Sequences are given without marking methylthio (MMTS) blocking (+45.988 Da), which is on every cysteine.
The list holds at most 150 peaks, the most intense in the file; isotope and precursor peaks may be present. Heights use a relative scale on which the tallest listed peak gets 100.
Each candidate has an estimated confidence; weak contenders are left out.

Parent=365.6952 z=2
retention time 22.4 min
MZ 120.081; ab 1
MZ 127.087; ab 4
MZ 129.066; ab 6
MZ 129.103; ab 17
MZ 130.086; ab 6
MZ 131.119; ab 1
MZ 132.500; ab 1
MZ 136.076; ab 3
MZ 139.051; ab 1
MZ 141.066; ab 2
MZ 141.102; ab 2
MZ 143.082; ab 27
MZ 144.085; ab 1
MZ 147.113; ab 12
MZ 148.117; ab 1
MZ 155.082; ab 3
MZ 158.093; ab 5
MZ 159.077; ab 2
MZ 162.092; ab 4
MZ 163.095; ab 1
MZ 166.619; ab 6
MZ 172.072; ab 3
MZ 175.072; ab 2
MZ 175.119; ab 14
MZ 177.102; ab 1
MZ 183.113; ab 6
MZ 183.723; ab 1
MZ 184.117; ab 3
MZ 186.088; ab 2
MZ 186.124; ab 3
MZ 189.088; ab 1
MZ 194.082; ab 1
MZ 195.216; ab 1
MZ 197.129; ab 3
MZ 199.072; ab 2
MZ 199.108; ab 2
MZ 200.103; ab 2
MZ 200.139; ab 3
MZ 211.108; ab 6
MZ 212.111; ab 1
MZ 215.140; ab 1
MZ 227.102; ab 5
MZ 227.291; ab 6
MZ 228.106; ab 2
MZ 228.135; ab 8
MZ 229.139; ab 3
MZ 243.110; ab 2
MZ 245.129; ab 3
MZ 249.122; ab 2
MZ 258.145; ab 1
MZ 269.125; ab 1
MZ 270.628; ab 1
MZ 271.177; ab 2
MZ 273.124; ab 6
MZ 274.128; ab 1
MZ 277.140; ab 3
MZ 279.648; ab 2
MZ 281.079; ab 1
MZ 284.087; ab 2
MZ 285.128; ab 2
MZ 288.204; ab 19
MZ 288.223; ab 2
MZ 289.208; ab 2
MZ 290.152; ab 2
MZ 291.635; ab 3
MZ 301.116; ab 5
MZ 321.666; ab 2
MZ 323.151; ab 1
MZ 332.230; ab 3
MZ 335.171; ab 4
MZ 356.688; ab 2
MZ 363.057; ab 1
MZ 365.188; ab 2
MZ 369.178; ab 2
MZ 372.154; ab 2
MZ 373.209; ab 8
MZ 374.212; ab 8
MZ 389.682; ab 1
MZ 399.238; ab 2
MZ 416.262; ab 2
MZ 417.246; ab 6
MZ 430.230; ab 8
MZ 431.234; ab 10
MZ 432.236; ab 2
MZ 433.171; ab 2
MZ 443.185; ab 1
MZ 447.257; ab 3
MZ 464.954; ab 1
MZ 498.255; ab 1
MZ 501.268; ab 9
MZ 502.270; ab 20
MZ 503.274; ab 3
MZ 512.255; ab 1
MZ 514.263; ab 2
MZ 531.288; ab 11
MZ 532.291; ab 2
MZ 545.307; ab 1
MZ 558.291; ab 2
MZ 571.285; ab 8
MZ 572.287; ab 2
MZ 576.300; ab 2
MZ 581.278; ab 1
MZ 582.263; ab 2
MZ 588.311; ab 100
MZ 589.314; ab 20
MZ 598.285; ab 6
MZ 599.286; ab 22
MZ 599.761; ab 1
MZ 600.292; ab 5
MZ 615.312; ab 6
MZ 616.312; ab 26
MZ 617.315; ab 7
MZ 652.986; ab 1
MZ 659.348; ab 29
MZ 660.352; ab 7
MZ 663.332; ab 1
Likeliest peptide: AAGNELR (prob. 99%)
Modified residues: none
Calculated mass: 729.3770 Da
Precursor mass error: -1.5 ppm
Backbone bonds with an ion: 6 of 6
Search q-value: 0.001
Fragment ions: int. AG = 129.066 | b2 = 143.082 | b2 isotope = 144.085 | y1-NH3 = 158.093 | int. GN = 172.072 | y1 = 175.119 | b3 = 200.103 | int. AGN = 243.110 | y2-NH3 = 271.177 | y2 = 288.204 | y2 isotope = 289.208 | int. GNE = 301.116 | y6-NH3++ = 321.666 | prec-H2O++ = 356.688 | int. AGNE = 372.154 | y3-H2O = 399.238 | y3 = 417.246 | b5 = 443.185 | y4-NH3 = 514.263 | y4 = 531.288 | y4 isotope = 532.291 | y5-NH3 = 571.285 | y5-NH3 isotope = 572.287 | y5 = 588.311 | y5 isotope = 589.314 | y6 = 659.348 | y6 isotope = 660.352

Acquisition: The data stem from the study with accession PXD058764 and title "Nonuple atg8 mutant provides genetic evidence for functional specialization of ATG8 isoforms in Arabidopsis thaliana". The sample was sourced from Arabidopsis thaliana. Conditions of this sample: strain: Col-0; material: seedlings, 7-day-old; extract: streptavidin pull-down of biotinylated proteins, on-bead trypsin digest. The enzyme used for digestion was trypsin. Setup: Orbitrap Exploris 480, HCD.